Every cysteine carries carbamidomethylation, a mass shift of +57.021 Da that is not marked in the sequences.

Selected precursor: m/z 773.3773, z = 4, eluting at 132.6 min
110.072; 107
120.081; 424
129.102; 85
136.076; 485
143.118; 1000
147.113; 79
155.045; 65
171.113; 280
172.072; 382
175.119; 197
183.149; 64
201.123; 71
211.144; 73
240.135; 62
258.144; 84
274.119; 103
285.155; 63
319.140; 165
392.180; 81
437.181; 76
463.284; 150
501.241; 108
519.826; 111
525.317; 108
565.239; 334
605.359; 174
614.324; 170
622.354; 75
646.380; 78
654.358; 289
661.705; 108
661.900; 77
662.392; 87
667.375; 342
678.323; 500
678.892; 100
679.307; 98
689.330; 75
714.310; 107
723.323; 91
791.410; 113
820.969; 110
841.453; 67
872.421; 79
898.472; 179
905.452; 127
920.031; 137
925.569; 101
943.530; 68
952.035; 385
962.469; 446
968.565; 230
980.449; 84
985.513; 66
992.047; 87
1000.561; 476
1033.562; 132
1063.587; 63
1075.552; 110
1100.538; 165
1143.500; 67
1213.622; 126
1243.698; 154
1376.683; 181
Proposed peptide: GLSSYLHTYQYSNTVYLDLW[Dioxidation]EHLQK, 0.40 / other, 0.60
Fragment ions:
a2	143.118
imm Y	136.076
y15-NH3++	962.469
y5	654.358
b2	171.113
y10	1376.683
y8	1100.538
y9	1213.622
y4	525.317
imm H	110.072
y1-H2O	129.102
b3	258.144
YLD internal	392.180
y1	147.113
y6	872.421
y7	985.513
b3-H2O	240.135

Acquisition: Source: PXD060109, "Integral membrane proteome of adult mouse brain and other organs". In terms of species, the sample is from Mus musculus. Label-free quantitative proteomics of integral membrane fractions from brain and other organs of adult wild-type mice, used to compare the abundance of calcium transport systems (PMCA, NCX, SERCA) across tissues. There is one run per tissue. Sample details: genotype: wild type; material: intestine; extract: integral membrane fraction (carbonate-extracted); time: adult. Protein digestion was performed with trypsin.